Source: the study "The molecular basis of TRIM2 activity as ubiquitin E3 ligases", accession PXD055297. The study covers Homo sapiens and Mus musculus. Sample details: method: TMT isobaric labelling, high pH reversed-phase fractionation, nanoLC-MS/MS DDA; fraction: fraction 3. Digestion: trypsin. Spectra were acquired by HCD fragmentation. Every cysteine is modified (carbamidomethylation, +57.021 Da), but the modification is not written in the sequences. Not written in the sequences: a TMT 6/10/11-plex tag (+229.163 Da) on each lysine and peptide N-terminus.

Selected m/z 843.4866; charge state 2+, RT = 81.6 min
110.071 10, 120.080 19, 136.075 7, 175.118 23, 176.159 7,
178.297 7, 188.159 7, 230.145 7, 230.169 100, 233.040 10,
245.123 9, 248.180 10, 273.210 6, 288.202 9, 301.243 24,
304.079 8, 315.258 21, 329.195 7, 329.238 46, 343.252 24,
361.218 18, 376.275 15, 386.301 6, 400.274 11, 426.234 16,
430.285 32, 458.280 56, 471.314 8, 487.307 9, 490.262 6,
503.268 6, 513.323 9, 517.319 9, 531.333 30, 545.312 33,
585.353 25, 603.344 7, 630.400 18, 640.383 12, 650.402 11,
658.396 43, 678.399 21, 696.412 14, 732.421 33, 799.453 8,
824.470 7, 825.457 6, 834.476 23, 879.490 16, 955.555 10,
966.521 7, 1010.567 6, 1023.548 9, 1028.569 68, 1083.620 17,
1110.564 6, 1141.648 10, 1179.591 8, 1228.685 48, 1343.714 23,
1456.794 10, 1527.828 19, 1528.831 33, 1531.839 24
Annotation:
* 175.118 = y1
* 230.169 = whole tag
* 245.123 = y2-NH3
* 315.258 = a1
* 343.252 = b1
* 361.218 = y3
* 426.234 = internal PSLQ
* 430.285 = a2
* 458.280 = b2
* 490.262 = y4
* 517.319 = a3
* 545.312 = b3
* 603.344 = y5
* 630.400 = a4
* 640.383 = b4-H2O
* 658.396 = b4
* 824.470 = b6-H2O
* 834.476 = prec-H2O++
* 955.555 = b7
* 1010.567 = y9-H2O
* 1028.569 = y9
* 1083.620 = b8
* 1141.648 = y10
* 1228.685 = y11
* 1343.714 = y12
Sequences that fit:
- LDSLPSLQIEVSR, near certain, 99%
Modified residues: only the fixed ones; Precursor mass error: +1.4 ppm; Neutral mass: 1684.959 Da; Residues the ladder does not order: P5-L7, V11-S12